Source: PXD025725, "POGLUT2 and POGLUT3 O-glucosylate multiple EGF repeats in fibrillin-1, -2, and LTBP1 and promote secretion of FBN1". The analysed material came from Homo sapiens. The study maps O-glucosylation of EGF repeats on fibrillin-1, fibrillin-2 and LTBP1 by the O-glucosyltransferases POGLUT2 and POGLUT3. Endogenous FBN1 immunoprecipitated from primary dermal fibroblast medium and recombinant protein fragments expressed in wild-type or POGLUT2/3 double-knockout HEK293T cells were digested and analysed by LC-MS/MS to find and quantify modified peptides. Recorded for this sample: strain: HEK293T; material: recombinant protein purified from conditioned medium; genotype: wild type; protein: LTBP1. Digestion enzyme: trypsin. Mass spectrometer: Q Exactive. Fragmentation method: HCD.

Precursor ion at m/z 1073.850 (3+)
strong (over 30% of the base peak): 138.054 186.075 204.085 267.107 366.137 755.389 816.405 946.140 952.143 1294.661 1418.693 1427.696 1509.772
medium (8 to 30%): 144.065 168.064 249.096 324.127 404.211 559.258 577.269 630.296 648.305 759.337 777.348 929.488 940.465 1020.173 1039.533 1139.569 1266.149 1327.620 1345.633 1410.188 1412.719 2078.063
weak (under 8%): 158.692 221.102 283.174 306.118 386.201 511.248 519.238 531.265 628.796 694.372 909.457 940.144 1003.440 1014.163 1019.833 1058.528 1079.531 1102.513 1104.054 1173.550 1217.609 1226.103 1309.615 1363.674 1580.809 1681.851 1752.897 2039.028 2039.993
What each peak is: 404.211 y3 | 519.238 y4 | 816.405 y7 | 929.488 y8 | 1058.528 y9 | 1412.719 y12 | 1509.772 y13 | 755.389 y13++ | 1580.809 y14 | 1681.851 y15 | 1752.897 y16 | 2078.063 y19 | 1039.533 y19++ | 1104.054 y20++ | 1139.569 y21++ | 1217.609 y23++ | 1266.149 y24++ | 1294.661 y25++ | 267.107 b2 | 324.127 b3 | 577.269 b6 | 648.305 b7 | 777.348 b8 | 1003.440 b10 | 1102.513 b11 | 1173.550 b12 | 1345.633 b14 | 1226.103 b24++ | 386.201 y3-H2O | 249.096 b2-H2O | 306.118 b3-H2O | 559.258 b6-H2O | 630.296 b7-H2O | 759.337 b8-H2O | 628.796 b13-H2O++ | 1327.620 b14-H2O | 138.054 ox HexNAc fragment | 144.065 ox HexNAc fragment | 168.064 ox HexNAc-2H2O | 186.075 ox HexNAc-H2O | 204.085 ox HexNAc | 366.137 ox HexHexNAc | 952.143 Y0+++ | 1019.833 Y1+++ | 1427.696 Y0++ | 694.372 int. PPEKEI | 1020.173 Y1+++ M+1
Best match: EHGPGVAEPEVATAPPEKEIPSLDQEK with O-linked sugar of composition HexNAc1Hex1 (+365.132 Da); the site is not settled
Probability: 90%
Observed mass: 3218.528 Da